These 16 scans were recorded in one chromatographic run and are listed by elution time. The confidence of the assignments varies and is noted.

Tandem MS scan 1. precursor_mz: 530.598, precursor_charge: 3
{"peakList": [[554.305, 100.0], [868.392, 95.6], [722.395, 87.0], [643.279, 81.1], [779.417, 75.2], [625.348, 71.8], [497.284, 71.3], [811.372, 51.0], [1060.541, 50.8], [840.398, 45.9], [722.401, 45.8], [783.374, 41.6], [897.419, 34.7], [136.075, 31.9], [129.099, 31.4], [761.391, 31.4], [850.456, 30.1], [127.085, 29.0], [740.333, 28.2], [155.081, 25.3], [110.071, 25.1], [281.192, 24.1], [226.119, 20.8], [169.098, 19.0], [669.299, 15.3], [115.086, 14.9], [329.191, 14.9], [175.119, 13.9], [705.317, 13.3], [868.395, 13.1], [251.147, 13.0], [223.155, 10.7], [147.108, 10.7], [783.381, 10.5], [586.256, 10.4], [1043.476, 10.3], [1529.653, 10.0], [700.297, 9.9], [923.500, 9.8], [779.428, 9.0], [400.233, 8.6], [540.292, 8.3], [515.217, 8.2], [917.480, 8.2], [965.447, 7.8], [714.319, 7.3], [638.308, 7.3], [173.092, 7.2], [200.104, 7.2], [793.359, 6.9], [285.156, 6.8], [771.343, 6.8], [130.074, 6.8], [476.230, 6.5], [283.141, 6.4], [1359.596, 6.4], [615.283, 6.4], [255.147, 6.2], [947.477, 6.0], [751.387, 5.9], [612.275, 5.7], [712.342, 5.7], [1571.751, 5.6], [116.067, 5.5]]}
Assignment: [Acetyl]-MQPQPPFPAGGPPAR - 0.60
Neutral mass: 1588.772 Da
Fragment matches: y1 at 175.119; internal PAG at 226.119; internal PAGG at 283.141; y5 at 497.284; y6 at 554.305; y7 at 625.348; y8 at 722.395; b7 at 868.395; b8 at 965.447

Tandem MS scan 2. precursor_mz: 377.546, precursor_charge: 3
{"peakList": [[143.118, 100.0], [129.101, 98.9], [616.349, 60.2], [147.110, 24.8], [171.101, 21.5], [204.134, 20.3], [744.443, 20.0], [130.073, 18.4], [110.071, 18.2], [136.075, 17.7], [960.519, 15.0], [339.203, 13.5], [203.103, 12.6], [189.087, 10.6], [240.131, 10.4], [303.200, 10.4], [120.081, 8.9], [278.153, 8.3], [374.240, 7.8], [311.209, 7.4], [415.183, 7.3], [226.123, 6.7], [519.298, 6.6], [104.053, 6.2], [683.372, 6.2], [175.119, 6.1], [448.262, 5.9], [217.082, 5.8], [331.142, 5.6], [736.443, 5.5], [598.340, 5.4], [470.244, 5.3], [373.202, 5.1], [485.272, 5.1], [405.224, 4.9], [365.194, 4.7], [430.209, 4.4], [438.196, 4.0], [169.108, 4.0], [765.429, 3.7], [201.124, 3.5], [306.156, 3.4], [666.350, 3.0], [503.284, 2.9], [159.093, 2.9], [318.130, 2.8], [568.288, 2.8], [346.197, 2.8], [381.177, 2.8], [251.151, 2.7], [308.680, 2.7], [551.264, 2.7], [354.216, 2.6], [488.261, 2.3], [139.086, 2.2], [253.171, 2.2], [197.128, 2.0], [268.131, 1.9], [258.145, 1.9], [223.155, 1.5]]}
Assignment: GLSEKPAGLMK - 0.99
Bond coverage: 8 of 10
Neutral mass: 1129.616 Da
Fragment matches: imm(M) at 104.053; y1-H2O at 129.101; a2 at 143.118; y1 at 147.110; internal SE-CO at 189.087; internal LS at 201.124; internal SE at 217.082; b3 at 258.145; y2 at 278.153; y6(2+) at 308.680; internal PAGL at 339.203; internal KPAG at 354.216; y4 at 448.262; internal PAGLM at 470.244; y5 at 519.298; y6 at 616.349; b7-NH3 at 666.350; b7 at 683.372; y7 at 744.443; y9 at 960.519

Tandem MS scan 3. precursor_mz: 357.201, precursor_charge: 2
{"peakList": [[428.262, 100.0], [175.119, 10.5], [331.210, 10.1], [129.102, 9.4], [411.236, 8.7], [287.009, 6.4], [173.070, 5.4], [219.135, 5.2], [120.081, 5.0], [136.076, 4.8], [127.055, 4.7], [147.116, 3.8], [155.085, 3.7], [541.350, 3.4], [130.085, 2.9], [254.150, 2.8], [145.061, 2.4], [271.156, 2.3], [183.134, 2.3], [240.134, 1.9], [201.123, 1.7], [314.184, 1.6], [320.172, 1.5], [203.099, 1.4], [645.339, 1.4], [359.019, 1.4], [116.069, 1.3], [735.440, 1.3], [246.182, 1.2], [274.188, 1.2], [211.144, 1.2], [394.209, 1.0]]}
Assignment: GDIPGVR - 0.95
Bond coverage: 5 of 6
Neutral mass: 712.387 Da
Fragment matches: a2 at 145.061; y1 at 175.119; internal IP at 211.144; internal PGV at 254.150; y2 at 274.188; y3-NH3 at 314.184; y3 at 331.210; y4-NH3 at 411.236; y4 at 428.262; y5 at 541.350

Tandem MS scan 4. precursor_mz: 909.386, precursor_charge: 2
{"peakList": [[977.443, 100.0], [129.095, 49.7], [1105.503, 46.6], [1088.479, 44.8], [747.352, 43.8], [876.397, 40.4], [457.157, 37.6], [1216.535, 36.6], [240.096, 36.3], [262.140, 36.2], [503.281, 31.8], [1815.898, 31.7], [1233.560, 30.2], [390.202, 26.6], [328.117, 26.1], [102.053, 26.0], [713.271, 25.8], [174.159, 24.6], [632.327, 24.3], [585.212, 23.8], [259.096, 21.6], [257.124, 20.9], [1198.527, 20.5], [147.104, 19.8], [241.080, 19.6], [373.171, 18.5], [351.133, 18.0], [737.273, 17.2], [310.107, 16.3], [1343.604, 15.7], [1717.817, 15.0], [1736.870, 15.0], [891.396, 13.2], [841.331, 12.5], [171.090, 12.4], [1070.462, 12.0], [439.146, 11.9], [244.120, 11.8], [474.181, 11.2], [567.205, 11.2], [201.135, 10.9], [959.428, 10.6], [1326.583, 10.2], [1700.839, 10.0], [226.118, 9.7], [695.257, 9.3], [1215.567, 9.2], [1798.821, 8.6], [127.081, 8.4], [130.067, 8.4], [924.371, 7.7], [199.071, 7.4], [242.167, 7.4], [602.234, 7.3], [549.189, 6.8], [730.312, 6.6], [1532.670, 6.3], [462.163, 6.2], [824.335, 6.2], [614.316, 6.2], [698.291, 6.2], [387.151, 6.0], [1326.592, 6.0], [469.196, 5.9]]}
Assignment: no reliable match
Neutral mass: 1816.757 Da

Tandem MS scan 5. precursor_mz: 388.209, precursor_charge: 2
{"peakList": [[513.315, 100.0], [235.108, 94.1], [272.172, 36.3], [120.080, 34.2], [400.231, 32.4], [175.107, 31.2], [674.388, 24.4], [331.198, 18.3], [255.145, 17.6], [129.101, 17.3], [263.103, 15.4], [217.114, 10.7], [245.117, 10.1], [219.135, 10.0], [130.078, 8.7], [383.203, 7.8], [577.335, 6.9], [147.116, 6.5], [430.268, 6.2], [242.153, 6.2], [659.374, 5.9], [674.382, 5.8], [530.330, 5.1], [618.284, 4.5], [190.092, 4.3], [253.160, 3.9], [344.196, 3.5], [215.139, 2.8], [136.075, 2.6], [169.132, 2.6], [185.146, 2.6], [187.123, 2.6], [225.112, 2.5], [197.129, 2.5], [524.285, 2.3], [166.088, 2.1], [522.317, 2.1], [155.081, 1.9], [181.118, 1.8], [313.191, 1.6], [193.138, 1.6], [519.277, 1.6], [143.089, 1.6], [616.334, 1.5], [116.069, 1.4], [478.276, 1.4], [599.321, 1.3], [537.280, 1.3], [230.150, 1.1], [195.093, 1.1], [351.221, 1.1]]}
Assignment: not identified
Neutral mass: 774.403 Da

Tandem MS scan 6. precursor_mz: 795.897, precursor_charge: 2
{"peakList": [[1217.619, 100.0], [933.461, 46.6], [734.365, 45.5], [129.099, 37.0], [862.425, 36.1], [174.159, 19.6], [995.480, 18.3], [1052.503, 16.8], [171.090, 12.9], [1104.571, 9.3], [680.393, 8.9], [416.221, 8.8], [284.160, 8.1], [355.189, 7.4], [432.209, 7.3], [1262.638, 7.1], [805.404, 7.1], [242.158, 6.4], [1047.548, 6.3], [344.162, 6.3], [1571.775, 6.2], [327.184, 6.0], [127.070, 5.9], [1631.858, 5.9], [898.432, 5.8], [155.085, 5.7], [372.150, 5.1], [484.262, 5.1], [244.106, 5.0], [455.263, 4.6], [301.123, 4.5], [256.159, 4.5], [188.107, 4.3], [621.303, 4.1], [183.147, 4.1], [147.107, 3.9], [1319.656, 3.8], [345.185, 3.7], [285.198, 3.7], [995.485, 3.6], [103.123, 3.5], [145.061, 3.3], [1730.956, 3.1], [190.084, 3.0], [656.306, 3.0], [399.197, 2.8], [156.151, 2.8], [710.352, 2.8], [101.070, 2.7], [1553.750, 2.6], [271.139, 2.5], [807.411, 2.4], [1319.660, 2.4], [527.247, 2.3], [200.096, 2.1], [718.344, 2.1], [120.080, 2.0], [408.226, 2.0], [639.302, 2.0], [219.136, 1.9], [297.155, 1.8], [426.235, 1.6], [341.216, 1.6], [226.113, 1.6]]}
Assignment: none found
Neutral mass: 1589.779 Da

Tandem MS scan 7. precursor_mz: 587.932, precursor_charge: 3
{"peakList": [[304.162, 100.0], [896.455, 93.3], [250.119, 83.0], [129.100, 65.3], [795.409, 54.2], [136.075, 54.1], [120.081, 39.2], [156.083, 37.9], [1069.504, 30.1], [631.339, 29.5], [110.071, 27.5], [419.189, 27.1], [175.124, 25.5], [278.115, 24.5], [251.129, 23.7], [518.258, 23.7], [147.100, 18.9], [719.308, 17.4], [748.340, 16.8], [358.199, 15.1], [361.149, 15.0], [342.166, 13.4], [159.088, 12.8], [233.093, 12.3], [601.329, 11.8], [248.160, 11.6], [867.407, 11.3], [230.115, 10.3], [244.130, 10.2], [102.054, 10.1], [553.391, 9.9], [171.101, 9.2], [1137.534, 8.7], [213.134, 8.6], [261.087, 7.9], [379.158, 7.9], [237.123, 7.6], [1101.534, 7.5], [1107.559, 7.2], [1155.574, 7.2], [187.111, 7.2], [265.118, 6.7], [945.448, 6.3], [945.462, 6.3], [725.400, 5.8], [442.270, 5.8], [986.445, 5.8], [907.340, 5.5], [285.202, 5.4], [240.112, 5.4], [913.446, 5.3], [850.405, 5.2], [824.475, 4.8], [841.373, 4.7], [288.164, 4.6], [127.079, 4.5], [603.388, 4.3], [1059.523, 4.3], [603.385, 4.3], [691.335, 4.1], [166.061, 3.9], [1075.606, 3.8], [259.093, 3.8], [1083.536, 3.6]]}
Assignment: not identified
Neutral mass: 1760.774 Da

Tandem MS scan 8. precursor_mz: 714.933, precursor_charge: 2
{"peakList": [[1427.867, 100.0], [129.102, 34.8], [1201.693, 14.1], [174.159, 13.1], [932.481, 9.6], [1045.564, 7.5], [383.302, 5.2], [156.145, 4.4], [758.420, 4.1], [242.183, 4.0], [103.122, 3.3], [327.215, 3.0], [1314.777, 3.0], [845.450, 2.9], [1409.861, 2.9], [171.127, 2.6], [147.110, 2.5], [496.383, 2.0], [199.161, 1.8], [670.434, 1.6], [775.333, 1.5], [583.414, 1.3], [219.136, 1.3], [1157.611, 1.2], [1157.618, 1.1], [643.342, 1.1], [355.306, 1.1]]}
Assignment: no peptide assigned
Neutral mass: 1427.851 Da

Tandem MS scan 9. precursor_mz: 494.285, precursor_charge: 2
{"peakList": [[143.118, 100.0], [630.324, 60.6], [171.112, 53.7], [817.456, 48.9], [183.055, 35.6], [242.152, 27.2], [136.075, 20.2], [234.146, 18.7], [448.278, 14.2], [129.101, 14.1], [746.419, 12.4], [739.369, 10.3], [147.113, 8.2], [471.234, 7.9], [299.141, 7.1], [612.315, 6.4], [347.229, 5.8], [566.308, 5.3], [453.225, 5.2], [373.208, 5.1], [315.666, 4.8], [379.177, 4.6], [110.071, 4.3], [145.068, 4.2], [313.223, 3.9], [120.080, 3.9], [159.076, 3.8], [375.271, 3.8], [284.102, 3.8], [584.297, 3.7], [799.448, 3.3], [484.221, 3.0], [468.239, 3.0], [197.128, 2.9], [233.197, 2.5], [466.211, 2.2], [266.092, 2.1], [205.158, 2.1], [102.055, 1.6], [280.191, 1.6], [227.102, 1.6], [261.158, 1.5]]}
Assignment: unidentified
Neutral mass: 986.555 Da

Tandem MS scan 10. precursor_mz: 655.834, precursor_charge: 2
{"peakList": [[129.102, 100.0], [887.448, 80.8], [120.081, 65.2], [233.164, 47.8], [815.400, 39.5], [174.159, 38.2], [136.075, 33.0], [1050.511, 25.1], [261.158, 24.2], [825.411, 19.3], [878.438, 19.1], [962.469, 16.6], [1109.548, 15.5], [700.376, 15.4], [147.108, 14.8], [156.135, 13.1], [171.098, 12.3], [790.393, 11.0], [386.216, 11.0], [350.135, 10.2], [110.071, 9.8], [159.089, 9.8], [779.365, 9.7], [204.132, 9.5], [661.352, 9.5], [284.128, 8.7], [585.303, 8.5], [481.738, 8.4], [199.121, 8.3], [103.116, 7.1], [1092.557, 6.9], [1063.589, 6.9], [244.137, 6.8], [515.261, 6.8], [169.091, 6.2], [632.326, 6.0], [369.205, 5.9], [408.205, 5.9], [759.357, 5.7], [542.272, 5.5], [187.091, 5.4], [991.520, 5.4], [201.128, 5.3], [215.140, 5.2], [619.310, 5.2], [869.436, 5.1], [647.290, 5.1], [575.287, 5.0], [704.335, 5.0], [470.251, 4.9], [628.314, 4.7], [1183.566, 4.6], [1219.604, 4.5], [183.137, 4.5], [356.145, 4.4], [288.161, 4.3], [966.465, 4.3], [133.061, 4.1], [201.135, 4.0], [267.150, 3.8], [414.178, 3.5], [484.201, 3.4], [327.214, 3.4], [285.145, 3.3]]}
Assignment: FIYPEEQSLGK - 0.99
Bond coverage: 6 of 10
Neutral mass: 1309.653 Da
Fragment matches: imm(F) at 120.081; y1-H2O at 129.102; imm(Y) at 136.075; y2 at 204.132; a2 at 233.164; b2 at 261.158; internal PEE at 356.145; internal PEEQ at 484.201; y6 at 661.352; b6 at 779.365; y7 at 790.393; y8-H2O at 869.436; y8 at 887.448; y9 at 1050.511

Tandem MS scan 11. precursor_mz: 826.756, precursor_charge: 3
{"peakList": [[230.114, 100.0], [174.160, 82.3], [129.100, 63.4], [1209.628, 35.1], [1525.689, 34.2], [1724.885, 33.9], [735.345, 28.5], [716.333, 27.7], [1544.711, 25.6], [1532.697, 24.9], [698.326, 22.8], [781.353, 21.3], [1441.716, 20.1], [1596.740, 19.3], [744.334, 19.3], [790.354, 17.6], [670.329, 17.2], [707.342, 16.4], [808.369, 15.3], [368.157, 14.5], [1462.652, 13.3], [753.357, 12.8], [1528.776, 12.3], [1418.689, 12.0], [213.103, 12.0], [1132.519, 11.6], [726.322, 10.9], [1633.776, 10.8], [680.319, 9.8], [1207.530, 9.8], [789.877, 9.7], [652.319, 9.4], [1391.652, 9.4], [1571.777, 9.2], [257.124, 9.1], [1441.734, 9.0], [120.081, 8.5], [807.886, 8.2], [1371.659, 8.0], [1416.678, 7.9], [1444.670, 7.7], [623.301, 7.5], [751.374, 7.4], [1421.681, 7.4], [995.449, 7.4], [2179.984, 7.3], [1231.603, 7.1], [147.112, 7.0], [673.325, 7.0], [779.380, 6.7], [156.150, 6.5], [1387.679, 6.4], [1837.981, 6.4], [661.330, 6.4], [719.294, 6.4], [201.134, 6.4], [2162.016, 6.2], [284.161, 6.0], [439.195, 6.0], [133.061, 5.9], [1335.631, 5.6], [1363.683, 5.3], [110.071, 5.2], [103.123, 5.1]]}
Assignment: QQQAGQIPVSPIVHDQDTFELK - 0.90
Bond coverage: 9 of 21
Neutral mass: 2477.246 Da
Fragment matches: imm(H) at 110.071; imm(F) at 120.081; y1 at 147.112; b2 at 257.124; b3-NH3 at 368.157; b4-NH3 at 439.195; b6-H2O at 623.301; y6-NH3 at 735.345; y8 at 995.449; y9 at 1132.519; y10 at 1231.603; y12 at 1441.734; y13 at 1528.776; y15 at 1724.885; y16 at 1837.981

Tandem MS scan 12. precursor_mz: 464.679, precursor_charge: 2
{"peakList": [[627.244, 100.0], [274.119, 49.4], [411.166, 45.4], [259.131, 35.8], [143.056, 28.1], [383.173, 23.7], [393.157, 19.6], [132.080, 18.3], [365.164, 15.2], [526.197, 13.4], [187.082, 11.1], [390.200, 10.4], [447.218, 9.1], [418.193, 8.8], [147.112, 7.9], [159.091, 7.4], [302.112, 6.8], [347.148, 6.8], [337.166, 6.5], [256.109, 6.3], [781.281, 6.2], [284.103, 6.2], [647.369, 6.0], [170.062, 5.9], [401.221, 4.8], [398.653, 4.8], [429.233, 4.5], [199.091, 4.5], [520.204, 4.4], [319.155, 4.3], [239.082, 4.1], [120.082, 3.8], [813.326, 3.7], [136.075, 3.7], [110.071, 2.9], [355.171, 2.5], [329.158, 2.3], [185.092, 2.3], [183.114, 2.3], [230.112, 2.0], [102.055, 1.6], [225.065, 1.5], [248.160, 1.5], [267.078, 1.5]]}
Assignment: none found
Neutral mass: 927.343 Da

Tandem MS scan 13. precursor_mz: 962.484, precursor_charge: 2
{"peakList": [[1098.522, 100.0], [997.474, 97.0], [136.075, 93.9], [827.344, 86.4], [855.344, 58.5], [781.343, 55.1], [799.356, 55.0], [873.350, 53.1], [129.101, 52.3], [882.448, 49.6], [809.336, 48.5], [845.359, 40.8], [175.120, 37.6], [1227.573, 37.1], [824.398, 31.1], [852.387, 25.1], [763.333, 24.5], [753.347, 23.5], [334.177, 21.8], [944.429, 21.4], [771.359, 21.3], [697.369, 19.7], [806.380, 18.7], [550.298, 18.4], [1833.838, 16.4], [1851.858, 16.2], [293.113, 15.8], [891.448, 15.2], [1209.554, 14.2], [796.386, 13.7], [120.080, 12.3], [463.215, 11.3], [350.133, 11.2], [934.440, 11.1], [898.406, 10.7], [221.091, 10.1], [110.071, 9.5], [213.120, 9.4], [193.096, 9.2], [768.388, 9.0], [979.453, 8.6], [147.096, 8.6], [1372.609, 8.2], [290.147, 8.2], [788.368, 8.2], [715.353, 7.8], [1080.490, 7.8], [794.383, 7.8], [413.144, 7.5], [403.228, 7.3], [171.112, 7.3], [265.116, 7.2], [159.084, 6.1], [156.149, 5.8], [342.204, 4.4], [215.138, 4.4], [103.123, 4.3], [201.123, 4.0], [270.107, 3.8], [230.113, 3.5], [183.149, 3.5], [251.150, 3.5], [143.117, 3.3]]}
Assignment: unassigned
Neutral mass: 1922.953 Da

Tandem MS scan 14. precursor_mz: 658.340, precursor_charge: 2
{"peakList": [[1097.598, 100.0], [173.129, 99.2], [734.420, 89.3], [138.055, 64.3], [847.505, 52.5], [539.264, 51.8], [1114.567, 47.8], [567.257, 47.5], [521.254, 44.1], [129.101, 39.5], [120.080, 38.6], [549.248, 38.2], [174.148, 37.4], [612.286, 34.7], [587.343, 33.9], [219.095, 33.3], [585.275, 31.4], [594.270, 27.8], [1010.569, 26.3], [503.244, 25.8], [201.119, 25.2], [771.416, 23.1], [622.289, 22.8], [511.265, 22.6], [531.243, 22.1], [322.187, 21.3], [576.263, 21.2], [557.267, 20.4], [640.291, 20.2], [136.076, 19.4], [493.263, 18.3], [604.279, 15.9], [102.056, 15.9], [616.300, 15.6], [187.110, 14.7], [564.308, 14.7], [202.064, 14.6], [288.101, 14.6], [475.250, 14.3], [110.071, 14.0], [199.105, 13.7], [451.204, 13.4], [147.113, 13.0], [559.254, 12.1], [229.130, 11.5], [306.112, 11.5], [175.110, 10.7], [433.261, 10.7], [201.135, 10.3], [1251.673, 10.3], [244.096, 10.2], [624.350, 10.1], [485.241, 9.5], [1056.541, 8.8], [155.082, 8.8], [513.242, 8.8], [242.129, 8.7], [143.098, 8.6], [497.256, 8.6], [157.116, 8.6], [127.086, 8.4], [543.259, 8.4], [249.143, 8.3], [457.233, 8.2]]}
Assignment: AM[Oxidation]SYIGLLEFR - 0.95
Bond coverage: 6 of 10
Neutral mass: 1314.665 Da
Fragment matches: imm(E) at 102.056; imm(F) at 120.080; imm(Y) at 136.076; b2-CH4SO at 155.082; b3-H2O at 288.101; b3 at 306.112; y2 at 322.187; y4 at 564.308; y6 at 734.420; y7 at 847.505; y8 at 1010.569; y9 at 1097.598

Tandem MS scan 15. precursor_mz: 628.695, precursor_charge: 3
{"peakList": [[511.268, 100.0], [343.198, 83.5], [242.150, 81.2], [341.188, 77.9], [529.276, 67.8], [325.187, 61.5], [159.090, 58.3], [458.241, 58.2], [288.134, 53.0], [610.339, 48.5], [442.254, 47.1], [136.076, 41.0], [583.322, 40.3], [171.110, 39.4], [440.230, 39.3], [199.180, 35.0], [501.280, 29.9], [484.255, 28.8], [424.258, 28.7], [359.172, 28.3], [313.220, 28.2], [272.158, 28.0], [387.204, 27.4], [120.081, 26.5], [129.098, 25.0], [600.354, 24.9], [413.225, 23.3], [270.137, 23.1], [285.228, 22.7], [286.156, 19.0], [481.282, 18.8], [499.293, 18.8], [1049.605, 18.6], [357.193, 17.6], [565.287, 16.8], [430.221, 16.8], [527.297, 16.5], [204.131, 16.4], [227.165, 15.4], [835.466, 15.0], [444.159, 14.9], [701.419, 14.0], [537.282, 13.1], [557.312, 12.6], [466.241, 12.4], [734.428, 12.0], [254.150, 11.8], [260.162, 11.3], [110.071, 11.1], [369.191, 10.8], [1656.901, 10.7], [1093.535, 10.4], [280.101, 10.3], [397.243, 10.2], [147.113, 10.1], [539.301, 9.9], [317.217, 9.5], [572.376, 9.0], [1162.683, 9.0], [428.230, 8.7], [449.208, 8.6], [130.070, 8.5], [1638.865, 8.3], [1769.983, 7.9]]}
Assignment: not identified
Neutral mass: 1883.063 Da

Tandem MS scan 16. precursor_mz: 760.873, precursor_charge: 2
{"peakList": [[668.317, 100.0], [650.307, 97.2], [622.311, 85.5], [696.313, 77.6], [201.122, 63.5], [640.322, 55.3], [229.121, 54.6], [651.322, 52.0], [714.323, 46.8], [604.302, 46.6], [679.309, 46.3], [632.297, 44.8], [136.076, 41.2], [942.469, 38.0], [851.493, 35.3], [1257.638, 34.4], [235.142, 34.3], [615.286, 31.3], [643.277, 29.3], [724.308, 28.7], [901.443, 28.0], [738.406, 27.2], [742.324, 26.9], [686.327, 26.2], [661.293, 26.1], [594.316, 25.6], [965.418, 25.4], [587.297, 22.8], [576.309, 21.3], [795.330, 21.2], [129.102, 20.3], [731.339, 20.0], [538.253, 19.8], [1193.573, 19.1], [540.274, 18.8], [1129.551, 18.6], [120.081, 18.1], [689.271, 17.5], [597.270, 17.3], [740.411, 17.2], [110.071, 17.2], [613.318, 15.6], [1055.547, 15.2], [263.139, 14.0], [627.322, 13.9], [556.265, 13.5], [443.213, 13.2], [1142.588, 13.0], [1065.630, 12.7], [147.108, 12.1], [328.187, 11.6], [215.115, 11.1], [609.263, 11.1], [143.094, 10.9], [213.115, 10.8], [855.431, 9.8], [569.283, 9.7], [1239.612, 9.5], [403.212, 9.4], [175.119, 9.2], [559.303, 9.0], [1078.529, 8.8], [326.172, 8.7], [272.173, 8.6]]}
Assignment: DLVDLGIWDEAM[Oxidation]K - 0.90
Bond coverage: 6 of 12
Neutral mass: 1519.731 Da
Fragment matches: y1-H2O at 129.102; a2 at 201.122; b2 at 229.121; b3 at 328.187; b4 at 443.213; y10(2+) at 597.270; y5 at 609.263; b6 at 613.318; y6-CH4SO at 731.339; y6 at 795.330; y8-CH4SO at 901.443; y9 at 1078.529; y10-CH4SO at 1129.551; y10 at 1193.573

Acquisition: The protease here was trypsin.